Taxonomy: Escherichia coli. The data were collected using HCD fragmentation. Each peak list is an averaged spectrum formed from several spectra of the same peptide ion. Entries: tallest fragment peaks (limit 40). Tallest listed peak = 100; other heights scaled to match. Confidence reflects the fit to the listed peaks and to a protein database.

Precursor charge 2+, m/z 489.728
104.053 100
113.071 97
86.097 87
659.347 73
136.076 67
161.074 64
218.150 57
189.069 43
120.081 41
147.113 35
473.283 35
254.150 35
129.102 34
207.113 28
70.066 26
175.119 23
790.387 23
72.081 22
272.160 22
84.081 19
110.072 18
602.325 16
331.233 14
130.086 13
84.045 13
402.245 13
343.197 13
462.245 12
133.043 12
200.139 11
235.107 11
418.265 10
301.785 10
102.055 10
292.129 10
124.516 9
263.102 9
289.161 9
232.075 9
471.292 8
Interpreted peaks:
175.119 y1
289.161 y2
402.245 y3
473.283 y4
602.325 y5
659.347 y6
790.387 y7
189.069 b2
161.074 a2
84.045 immonium E-H2O
86.097 immonium L/I
102.055 immonium E
104.053 immonium M
Proposed sequence: GMMGEALNR
Confidence: 0.99
Modified residues: none
Formula: C38H67N13O13S2
Monoisotopic mass: 977.4423 Da
Matched intensity: 44%
From protein: DNA polymerase III subunit delta (holA, P28630)
Protein positions: 284-292